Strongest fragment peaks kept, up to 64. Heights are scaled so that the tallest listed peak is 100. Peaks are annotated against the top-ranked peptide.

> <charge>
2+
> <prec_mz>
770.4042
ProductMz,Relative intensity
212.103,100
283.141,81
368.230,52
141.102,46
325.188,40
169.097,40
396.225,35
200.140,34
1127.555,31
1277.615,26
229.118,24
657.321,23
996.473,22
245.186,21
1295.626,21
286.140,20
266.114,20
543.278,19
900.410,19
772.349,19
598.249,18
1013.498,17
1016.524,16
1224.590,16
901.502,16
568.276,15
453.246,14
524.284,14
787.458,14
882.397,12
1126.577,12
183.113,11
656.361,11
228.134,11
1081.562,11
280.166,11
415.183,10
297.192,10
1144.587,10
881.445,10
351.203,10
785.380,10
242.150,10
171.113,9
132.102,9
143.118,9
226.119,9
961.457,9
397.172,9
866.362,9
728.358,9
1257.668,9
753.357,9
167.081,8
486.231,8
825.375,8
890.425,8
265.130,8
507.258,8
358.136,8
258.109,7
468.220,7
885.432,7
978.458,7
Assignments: y1 +L at 132.102; y2 +L at 245.186; y7 at 787.458; y8 +N at 901.502; y9 +D at 1016.524; y10 +Q at 1144.587; y11 +I at 1257.668; b2 +AP at 169.097; b3 +N at 283.141; b4 +I at 396.225; b5 +Q at 524.284; b7 +DN at 753.357; b8 +K at 881.445; b12 at 1295.626; y10-H2O at 1126.577; y10-NH3 at 1127.555; b3-H2O at 265.130; b3-NH3 at 266.114; b5-NH3 at 507.258; b12-H2O at 1277.615; a2 at 141.102; a4 at 368.230; int. GLD at 286.140; int. PNI at 325.188; int. QDN at 358.136; int. EGLD at 415.183; int. PNIQ at 453.246; int. QDNK at 486.231; int. PNIQD at 568.276
Sequences that fit:
#1 APNIQDNKEGLDLL (prob. 99%)
Formula: C66H110N18O24
Monoisotopic mass: 1538.7940 Da
Precursor mass error: -0.1 ppm
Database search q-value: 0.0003
Neutral mass: 1538.794 Da
Residues whose order the peaks leave open: A1-P2, E9-D12

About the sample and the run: The sample was sourced from Caenorhabditis elegans. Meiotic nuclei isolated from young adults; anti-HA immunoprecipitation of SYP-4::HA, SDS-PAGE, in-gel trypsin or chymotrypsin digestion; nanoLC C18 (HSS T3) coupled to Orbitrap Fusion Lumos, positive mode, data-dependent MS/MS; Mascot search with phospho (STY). Sample conditions: strain: syp-4::ha(ie29); gfp::cosa-1(meIs8); genotype: HA-tagged SYP-4, GFP-tagged COSA-1; material: meiotic nuclei from germline; time: young adult (48 hours after L1); medium: peptone-enriched nematode growth medium with E. coli OP50; treatment: bait: anti-HA antibody (SYP-4::HA); extract: anti-HA immunoprecipitation, in-gel digestion. Cleaved with chymotrypsin.